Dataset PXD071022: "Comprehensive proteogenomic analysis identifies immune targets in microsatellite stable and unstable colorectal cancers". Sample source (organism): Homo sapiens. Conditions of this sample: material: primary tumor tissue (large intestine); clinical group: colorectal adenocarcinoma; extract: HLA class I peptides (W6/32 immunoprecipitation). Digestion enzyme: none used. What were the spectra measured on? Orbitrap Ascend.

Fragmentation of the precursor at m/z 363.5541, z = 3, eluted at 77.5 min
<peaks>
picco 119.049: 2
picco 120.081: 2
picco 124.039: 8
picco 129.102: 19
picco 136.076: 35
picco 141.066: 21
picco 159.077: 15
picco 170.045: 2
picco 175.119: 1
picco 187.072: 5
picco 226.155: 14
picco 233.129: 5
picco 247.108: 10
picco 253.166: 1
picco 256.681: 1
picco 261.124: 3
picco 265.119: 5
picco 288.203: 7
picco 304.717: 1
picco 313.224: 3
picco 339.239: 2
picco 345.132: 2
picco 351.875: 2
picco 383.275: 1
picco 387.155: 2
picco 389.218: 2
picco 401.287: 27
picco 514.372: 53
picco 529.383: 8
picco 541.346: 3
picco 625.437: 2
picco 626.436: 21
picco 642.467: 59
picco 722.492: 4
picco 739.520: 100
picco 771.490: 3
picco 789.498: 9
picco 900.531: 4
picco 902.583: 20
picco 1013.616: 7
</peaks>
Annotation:
y6: 739.520
y5: 642.467
y4: 514.372
imm. Y: 136.076
y3: 401.287
y7: 902.583
a2: 159.077
internal-PK: 226.155
y8-H2O: 1013.616
y2: 288.203
internal-YP-CO: 233.129
b2: 187.072
y6-NH3: 722.492
y5-NH3++: 313.224
internal-YP: 261.124
internal-PKL: 339.239
y5-NH3: 625.437
internal-YPK: 389.218
y3-H2O: 383.275
Possible sequences:
* GEYPKLLRL: 0.99
Modified residues: none; Theoretical neutral mass: 1087.6390 Da; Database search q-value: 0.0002; Protein: Conserved oligomeric Golgi complex subunit 5 (COG5, Q9UP83); Location: 411-419; Order not shown by the fragments: G1-E2, R8-L9